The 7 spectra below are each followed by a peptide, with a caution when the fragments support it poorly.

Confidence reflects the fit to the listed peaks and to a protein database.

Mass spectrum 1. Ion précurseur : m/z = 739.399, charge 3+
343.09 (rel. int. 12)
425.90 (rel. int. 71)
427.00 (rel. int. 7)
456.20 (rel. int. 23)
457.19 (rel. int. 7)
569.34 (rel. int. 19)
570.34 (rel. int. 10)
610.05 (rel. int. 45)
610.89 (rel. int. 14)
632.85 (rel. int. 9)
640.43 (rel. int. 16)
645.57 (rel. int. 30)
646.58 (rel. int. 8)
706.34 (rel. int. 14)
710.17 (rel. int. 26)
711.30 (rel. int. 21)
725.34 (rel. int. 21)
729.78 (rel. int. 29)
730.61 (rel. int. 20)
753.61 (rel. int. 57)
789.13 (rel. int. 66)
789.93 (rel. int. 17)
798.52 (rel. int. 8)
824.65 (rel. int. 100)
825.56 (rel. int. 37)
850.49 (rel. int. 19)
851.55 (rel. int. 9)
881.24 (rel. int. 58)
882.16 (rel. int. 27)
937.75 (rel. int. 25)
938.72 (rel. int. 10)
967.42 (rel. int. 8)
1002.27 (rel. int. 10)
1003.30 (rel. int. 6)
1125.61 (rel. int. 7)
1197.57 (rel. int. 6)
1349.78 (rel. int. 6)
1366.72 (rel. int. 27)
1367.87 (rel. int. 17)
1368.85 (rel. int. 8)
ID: [Carbamyl]-GLELLAASEAPRDPPGQAKPR - very likely
Matched peaks:
343.09 (rel. int. 12) [b3]
425.90 (rel. int. 71) [y8++]
427.00 (rel. int. 7) [unassigned]
456.20 (rel. int. 23) [b4]
457.19 (rel. int. 7) [b4 isotope]
569.34 (rel. int. 19) [b5]
570.34 (rel. int. 10) [unassigned]
610.05 (rel. int. 45) [y11++]
610.89 (rel. int. 14) [unassigned]
632.85 (rel. int. 9) [unassigned]
640.43 (rel. int. 16) [b6]
645.57 (rel. int. 30) [y12++]
646.58 (rel. int. 8) [unassigned]
706.34 (rel. int. 14) [y20+++]
710.17 (rel. int. 26) [y13++]
711.30 (rel. int. 21) [unassigned]
725.34 (rel. int. 21) [unassigned]
729.78 (rel. int. 29) [unassigned]
730.61 (rel. int. 20) [unassigned]
753.61 (rel. int. 57) [y14++ or y7]
789.13 (rel. int. 66) [y15++]
789.93 (rel. int. 17) [unassigned]
798.52 (rel. int. 8) [b8]
824.65 (rel. int. 100) [y16++]
825.56 (rel. int. 37) [unassigned]
850.49 (rel. int. 19) [y8]
851.55 (rel. int. 9) [y8 isotope]
881.24 (rel. int. 58) [y17++]
882.16 (rel. int. 27) [unassigned]
937.75 (rel. int. 25) [y18++]
938.72 (rel. int. 10) [unassigned]
967.42 (rel. int. 8) [unassigned]
1002.27 (rel. int. 10) [y19++]
1003.30 (rel. int. 6) [unassigned]
1125.61 (rel. int. 7) [unassigned]
1197.57 (rel. int. 6) [unassigned]
1349.78 (rel. int. 6) [b13-NH3]
1366.72 (rel. int. 27) [b13]
1367.87 (rel. int. 17) [b13 isotope]
1368.85 (rel. int. 8) [unassigned]

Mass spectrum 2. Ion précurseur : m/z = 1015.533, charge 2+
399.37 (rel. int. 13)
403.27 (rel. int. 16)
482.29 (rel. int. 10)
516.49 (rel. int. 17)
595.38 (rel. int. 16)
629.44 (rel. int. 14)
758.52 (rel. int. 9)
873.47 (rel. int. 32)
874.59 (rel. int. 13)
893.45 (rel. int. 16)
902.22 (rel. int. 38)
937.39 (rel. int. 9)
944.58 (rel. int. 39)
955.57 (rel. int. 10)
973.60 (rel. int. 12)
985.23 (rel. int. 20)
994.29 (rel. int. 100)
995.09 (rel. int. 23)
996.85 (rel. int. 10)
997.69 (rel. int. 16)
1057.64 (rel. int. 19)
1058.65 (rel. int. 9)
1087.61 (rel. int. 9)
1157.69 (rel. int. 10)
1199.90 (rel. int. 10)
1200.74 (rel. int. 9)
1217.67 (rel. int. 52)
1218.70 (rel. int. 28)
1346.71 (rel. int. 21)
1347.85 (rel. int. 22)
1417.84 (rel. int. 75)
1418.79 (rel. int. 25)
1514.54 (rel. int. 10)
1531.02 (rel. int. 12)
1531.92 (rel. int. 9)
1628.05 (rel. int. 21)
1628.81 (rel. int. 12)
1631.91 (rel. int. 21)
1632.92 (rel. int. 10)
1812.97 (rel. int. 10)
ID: NIK[Carbamyl]TIAEC[Carbamidomethyl]LADELINAAK - likely; alternatively [Carbamyl]-NIKTIAEC[Carbamidomethyl]LADELINAAK - long shot
The doubt is over which residue is modified.
Matched peaks for the leading candidate:
399.37 (rel. int. 13) [b3]
403.27 (rel. int. 16) [y4]
482.29 (rel. int. 10) [b4-H2O]
516.49 (rel. int. 17) [y5]
595.38 (rel. int. 16) [b5-H2O]
629.44 (rel. int. 14) [y6]
758.52 (rel. int. 9) [y7]
873.47 (rel. int. 32) [y8]
874.59 (rel. int. 13) [y8 isotope]
893.45 (rel. int. 16) [unassigned]
902.22 (rel. int. 38) [y16++]
937.39 (rel. int. 9) [unassigned]
944.58 (rel. int. 39) [y9]
955.57 (rel. int. 10) [b8-H2O]
973.60 (rel. int. 12) [b8]
985.23 (rel. int. 20) [unassigned]
994.29 (rel. int. 100) [unassigned]
995.09 (rel. int. 23) [unassigned]
996.85 (rel. int. 10) [unassigned]
997.69 (rel. int. 16) [unassigned]
1057.64 (rel. int. 19) [y10]
1058.65 (rel. int. 9) [y10 isotope]
1087.61 (rel. int. 9) [unassigned]
1157.69 (rel. int. 10) [b10]
1199.90 (rel. int. 10) [unassigned]
1200.74 (rel. int. 9) [unassigned]
1217.67 (rel. int. 52) [y11]
1218.70 (rel. int. 28) [y11 isotope]
1346.71 (rel. int. 21) [y12]
1347.85 (rel. int. 22) [y12 isotope]
1417.84 (rel. int. 75) [y13]
1418.79 (rel. int. 25) [y13 isotope]
1514.54 (rel. int. 10) [unassigned]
1531.02 (rel. int. 12) [y14]
1531.92 (rel. int. 9) [y14 isotope]
1628.05 (rel. int. 21) [b14]
1628.81 (rel. int. 12) [unassigned]
1631.91 (rel. int. 21) [y15]
1632.92 (rel. int. 10) [y15 isotope]
1812.97 (rel. int. 10) [b16]

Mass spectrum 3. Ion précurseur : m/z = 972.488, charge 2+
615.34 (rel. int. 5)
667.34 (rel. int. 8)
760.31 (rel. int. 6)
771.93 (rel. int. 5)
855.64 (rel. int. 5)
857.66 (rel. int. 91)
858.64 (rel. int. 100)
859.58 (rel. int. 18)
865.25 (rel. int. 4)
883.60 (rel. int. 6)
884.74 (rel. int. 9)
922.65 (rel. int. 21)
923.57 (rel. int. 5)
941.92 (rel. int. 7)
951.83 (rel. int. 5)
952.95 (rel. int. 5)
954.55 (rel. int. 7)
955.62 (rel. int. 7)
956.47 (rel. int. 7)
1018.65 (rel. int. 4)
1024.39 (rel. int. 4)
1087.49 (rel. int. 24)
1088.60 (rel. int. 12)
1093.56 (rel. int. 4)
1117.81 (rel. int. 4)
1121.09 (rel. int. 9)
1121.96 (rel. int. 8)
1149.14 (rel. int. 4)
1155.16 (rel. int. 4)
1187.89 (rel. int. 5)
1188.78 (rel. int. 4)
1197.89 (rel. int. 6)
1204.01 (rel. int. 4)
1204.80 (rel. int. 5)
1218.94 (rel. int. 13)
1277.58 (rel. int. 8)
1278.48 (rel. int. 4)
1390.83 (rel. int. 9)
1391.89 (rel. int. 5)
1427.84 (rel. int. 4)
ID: [Carbamyl]-GEPGGILC[Carbamidomethyl]FLPGWQEIK - toss-up
Matched peaks:
615.34 (rel. int. 5) [unassigned]
667.34 (rel. int. 8) [b7]
760.31 (rel. int. 6) [y6]
771.93 (rel. int. 5) [unassigned]
855.64 (rel. int. 5) [unassigned]
857.66 (rel. int. 91) [y7]
858.64 (rel. int. 100) [unassigned]
859.58 (rel. int. 18) [unassigned]
865.25 (rel. int. 4) [unassigned]
883.60 (rel. int. 6) [unassigned]
884.74 (rel. int. 9) [unassigned]
922.65 (rel. int. 21) [y16++]
923.57 (rel. int. 5) [unassigned]
941.92 (rel. int. 7) [unassigned]
951.83 (rel. int. 5) [unassigned]
952.95 (rel. int. 5) [unassigned]
954.55 (rel. int. 7) [unassigned]
955.62 (rel. int. 7) [unassigned]
956.47 (rel. int. 7) [unassigned]
1018.65 (rel. int. 4) [unassigned]
1024.39 (rel. int. 4) [unassigned]
1087.49 (rel. int. 24) [b10]
1088.60 (rel. int. 12) [b10 isotope]
1093.56 (rel. int. 4) [unassigned]
1117.81 (rel. int. 4) [unassigned]
1121.09 (rel. int. 9) [unassigned]
1121.96 (rel. int. 8) [unassigned]
1149.14 (rel. int. 4) [unassigned]
1155.16 (rel. int. 4) [unassigned]
1187.89 (rel. int. 5) [unassigned]
1188.78 (rel. int. 4) [unassigned]
1197.89 (rel. int. 6) [unassigned]
1204.01 (rel. int. 4) [unassigned]
1204.80 (rel. int. 5) [unassigned]
1218.94 (rel. int. 13) [unassigned]
1277.58 (rel. int. 8) [y10]
1278.48 (rel. int. 4) [y10 isotope]
1390.83 (rel. int. 9) [y11]
1391.89 (rel. int. 5) [y11 isotope]
1427.84 (rel. int. 4) [b13]

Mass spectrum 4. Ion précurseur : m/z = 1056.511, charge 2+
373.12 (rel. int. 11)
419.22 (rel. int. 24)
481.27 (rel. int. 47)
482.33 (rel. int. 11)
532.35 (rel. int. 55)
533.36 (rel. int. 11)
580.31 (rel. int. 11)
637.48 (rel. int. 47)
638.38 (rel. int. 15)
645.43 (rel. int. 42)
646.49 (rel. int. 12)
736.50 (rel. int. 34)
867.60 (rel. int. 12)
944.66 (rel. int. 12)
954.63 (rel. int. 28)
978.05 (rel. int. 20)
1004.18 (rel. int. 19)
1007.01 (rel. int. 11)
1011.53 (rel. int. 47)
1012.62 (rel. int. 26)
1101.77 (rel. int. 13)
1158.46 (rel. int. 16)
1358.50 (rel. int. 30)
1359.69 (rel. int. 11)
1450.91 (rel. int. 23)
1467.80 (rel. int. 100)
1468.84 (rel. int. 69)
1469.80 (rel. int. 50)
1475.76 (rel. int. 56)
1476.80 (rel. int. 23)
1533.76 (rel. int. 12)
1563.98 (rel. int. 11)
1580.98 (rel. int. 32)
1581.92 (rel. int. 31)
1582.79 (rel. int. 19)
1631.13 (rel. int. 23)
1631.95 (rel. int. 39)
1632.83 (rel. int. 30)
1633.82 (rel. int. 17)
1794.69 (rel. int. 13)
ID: [Carbamyl]-DM[Oxidation]IILPEMVGSMVGVYNGK - very likely
Matched peaks:
373.12 (rel. int. 11) [unassigned]
419.22 (rel. int. 24) [b3]
481.27 (rel. int. 47) [y4]
482.33 (rel. int. 11) [y4 isotope]
532.35 (rel. int. 55) [b4]
533.36 (rel. int. 11) [b4 isotope]
580.31 (rel. int. 11) [y5]
637.48 (rel. int. 47) [y6]
638.38 (rel. int. 15) [y6 isotope]
645.43 (rel. int. 42) [b5]
646.49 (rel. int. 12) [b5 isotope]
736.50 (rel. int. 34) [y7]
867.60 (rel. int. 12) [y8]
944.66 (rel. int. 12) [unassigned]
954.63 (rel. int. 28) [y9]
978.05 (rel. int. 20) [unassigned]
1004.18 (rel. int. 19) [unassigned]
1007.01 (rel. int. 11) [unassigned]
1011.53 (rel. int. 47) [y10]
1012.62 (rel. int. 26) [y10 isotope]
1101.77 (rel. int. 13) [b9]
1158.46 (rel. int. 16) [unassigned]
1358.50 (rel. int. 30) [unassigned]
1359.69 (rel. int. 11) [unassigned]
1450.91 (rel. int. 23) [unassigned]
1467.80 (rel. int. 100) [y14]
1468.84 (rel. int. 69) [y14 isotope]
1469.80 (rel. int. 50) [unassigned]
1475.76 (rel. int. 56) [b13]
1476.80 (rel. int. 23) [b13 isotope]
1533.76 (rel. int. 12) [unassigned]
1563.98 (rel. int. 11) [unassigned]
1580.98 (rel. int. 32) [y15]
1581.92 (rel. int. 31) [y15 isotope]
1582.79 (rel. int. 19) [unassigned]
1631.13 (rel. int. 23) [unassigned]
1631.95 (rel. int. 39) [b15]
1632.83 (rel. int. 30) [b15 isotope]
1633.82 (rel. int. 17) [unassigned]
1794.69 (rel. int. 13) [unassigned]

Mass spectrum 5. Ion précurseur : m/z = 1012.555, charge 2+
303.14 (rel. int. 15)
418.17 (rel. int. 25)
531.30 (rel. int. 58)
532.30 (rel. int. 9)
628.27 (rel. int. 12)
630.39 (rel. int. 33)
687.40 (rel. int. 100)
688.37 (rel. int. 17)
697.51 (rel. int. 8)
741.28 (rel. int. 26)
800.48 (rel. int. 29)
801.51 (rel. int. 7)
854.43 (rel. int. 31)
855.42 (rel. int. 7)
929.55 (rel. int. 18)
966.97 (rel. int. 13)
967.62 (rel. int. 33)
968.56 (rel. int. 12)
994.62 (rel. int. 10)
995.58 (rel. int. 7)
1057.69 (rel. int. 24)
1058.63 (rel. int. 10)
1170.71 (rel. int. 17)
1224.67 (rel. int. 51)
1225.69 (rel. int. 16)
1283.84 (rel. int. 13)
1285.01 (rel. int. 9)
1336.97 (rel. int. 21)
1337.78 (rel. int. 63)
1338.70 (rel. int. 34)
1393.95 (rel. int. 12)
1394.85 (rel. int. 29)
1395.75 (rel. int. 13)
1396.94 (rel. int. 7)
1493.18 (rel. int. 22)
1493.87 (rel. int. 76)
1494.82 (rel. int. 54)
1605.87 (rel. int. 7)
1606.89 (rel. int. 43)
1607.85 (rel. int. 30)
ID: [Carbamyl]-AVDEAVILLQEIGVLDQR - very likely
Matched peaks:
303.14 (rel. int. 15) [y2]
418.17 (rel. int. 25) [y3]
531.30 (rel. int. 58) [y4]
532.30 (rel. int. 9) [y4 isotope]
628.27 (rel. int. 12) [b6]
630.39 (rel. int. 33) [y5]
687.40 (rel. int. 100) [y6]
688.37 (rel. int. 17) [y6 isotope]
697.51 (rel. int. 8) [unassigned]
741.28 (rel. int. 26) [b7]
800.48 (rel. int. 29) [y7]
801.51 (rel. int. 7) [y7 isotope]
854.43 (rel. int. 31) [b8]
855.42 (rel. int. 7) [b8 isotope]
929.55 (rel. int. 18) [y8]
966.97 (rel. int. 13) [unassigned]
967.62 (rel. int. 33) [b9]
968.56 (rel. int. 12) [b9 isotope]
994.62 (rel. int. 10) [unassigned]
995.58 (rel. int. 7) [unassigned]
1057.69 (rel. int. 24) [y9]
1058.63 (rel. int. 10) [y9 isotope]
1170.71 (rel. int. 17) [y10]
1224.67 (rel. int. 51) [b11]
1225.69 (rel. int. 16) [b11 isotope]
1283.84 (rel. int. 13) [y11]
1285.01 (rel. int. 9) [y11 isotope]
1336.97 (rel. int. 21) [unassigned]
1337.78 (rel. int. 63) [b12]
1338.70 (rel. int. 34) [b12 isotope]
1393.95 (rel. int. 12) [unassigned]
1394.85 (rel. int. 29) [b13]
1395.75 (rel. int. 13) [b13 isotope]
1396.94 (rel. int. 7) [unassigned]
1493.18 (rel. int. 22) [unassigned]
1493.87 (rel. int. 76) [b14]
1494.82 (rel. int. 54) [b14 isotope]
1605.87 (rel. int. 7) [unassigned]
1606.89 (rel. int. 43) [b15]
1607.85 (rel. int. 30) [b15 isotope]

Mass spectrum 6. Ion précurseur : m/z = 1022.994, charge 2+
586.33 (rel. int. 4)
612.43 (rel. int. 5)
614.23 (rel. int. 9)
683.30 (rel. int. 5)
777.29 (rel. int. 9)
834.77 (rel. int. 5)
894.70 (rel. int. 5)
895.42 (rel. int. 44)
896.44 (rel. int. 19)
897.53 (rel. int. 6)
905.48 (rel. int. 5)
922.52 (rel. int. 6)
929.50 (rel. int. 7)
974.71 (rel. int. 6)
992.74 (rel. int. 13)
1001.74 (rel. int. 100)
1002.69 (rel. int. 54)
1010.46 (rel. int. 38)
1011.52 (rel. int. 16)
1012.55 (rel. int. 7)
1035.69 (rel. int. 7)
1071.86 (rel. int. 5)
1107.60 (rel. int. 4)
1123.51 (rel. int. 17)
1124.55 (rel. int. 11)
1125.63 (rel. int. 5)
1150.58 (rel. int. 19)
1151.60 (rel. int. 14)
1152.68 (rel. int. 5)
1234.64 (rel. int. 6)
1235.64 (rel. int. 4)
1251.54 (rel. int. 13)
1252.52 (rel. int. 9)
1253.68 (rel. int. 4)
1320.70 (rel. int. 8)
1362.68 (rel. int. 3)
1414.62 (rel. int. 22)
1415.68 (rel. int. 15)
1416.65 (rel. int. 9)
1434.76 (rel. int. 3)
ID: FGIAAK[Carbamyl]YQIDPDAC[Carbamidomethyl]FSAK - long shot
Matched peaks:
586.33 (rel. int. 4) [unassigned]
612.43 (rel. int. 5) [y5]
614.23 (rel. int. 9) [b6-NH3]
683.30 (rel. int. 5) [y6]
777.29 (rel. int. 9) [b7-NH3]
834.77 (rel. int. 5) [unassigned]
894.70 (rel. int. 5) [unassigned]
895.42 (rel. int. 44) [y8]
896.44 (rel. int. 19) [y8 isotope]
897.53 (rel. int. 6) [unassigned]
905.48 (rel. int. 5) [b8-NH3]
922.52 (rel. int. 6) [b8]
929.50 (rel. int. 7) [unassigned]
974.71 (rel. int. 6) [unassigned]
992.74 (rel. int. 13) [unassigned]
1001.74 (rel. int. 100) [unassigned]
1002.69 (rel. int. 54) [unassigned]
1010.46 (rel. int. 38) [y9]
1011.52 (rel. int. 16) [y9 isotope]
1012.55 (rel. int. 7) [unassigned]
1035.69 (rel. int. 7) [b9]
1071.86 (rel. int. 5) [unassigned]
1107.60 (rel. int. 4) [unassigned]
1123.51 (rel. int. 17) [y10]
1124.55 (rel. int. 11) [y10 isotope]
1125.63 (rel. int. 5) [unassigned]
1150.58 (rel. int. 19) [b10]
1151.60 (rel. int. 14) [b10 isotope]
1152.68 (rel. int. 5) [unassigned]
1234.64 (rel. int. 6) [y11-NH3]
1235.64 (rel. int. 4) [y11-NH3 isotope]
1251.54 (rel. int. 13) [y11]
1252.52 (rel. int. 9) [y11 isotope]
1253.68 (rel. int. 4) [unassigned]
1320.70 (rel. int. 8) [unassigned]
1362.68 (rel. int. 3) [b12]
1414.62 (rel. int. 22) [y12]
1415.68 (rel. int. 15) [unassigned]
1416.65 (rel. int. 9) [unassigned]
1434.76 (rel. int. 3) [unassigned]

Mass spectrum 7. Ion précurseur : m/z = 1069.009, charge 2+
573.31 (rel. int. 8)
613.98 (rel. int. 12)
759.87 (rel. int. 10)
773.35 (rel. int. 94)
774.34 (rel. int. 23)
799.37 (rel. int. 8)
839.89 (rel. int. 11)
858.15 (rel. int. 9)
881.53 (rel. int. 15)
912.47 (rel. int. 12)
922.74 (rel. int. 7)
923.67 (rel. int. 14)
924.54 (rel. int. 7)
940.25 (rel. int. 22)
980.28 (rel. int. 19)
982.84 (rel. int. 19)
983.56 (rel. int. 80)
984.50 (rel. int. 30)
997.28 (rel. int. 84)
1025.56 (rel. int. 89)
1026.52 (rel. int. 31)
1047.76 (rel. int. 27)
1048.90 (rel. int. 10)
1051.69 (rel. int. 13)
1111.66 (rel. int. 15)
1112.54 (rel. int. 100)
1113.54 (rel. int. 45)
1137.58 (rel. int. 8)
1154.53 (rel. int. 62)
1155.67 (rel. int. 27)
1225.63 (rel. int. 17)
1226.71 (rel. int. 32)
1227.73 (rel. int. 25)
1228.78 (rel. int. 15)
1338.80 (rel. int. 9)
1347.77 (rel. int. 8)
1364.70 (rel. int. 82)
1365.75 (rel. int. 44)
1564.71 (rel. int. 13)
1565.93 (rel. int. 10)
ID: none found

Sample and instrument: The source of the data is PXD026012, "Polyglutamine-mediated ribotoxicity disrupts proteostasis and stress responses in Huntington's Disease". The study's record names Homo sapiens and Mus musculus. The proteins underwent trypsin digestion. Fragment masses are of low resolution, good to about 0.5 m/z.